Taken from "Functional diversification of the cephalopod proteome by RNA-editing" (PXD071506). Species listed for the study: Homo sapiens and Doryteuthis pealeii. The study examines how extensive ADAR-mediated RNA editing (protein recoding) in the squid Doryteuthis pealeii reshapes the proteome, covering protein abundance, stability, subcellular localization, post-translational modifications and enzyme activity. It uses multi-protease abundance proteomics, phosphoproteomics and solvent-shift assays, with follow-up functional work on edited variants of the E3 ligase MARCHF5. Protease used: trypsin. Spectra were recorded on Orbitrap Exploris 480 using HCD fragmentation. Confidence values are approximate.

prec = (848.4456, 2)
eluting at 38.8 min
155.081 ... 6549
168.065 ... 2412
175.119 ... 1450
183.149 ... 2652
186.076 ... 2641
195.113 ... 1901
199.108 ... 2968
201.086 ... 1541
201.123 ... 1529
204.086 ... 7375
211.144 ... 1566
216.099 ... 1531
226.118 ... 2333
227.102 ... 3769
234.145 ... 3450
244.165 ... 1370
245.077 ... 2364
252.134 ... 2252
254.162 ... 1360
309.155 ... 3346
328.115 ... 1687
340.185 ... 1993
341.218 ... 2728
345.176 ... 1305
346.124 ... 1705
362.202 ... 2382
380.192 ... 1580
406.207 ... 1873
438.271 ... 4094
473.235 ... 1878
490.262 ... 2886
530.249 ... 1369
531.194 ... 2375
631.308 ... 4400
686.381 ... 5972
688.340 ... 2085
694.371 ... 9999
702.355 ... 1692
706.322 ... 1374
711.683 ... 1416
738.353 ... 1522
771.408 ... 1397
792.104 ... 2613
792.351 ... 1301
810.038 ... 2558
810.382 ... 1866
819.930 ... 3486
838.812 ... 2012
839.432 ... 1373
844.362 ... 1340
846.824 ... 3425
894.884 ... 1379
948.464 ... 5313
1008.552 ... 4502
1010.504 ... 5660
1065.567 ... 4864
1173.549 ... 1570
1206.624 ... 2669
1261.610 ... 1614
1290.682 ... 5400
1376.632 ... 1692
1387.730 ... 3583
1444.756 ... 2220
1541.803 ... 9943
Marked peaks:
234.145 → y2 +SK
362.202 → y3 +Q
490.262 → y4 +Q
686.381 → y6 +PV
1008.552 → y9 +PPQ
1065.567 → y10 +G
1290.682 → y12 +PQ
1387.730 → y13 +P
694.371 → y13^2
1444.756 → y14 +G
1541.803 → y15 +P
771.408 → y15^2
819.930 → y16^2 +P
155.081 → b2 +GP
252.134 → b3 +P
309.155 → b4 +G
406.207 → b5 +P
688.340 → b8 +PQG
1010.504 → b11 +PPQ
1206.624 → b13 +PV
345.176 → y3-NH3
473.235 → y4-NH3
839.432 → precursor-H2O^2
195.113 → int. PP
216.099 → int. QS
226.118 → int. PQ
380.192 → int. GPPQ
ID: GPPGPPQGPPQPVQQSK, firm
Modified residues: none; Calculated monoisotopic mass: 1694.8740 Da; Explained intensity: 53%; Backbone bonds with an ion: 11 of 16; Protein: Synaptobrevin (P47194); Specificity: one end was not made by the enzyme; Order taken from the database: P6-Q7, P9-Q11, P12-V13, S16-K17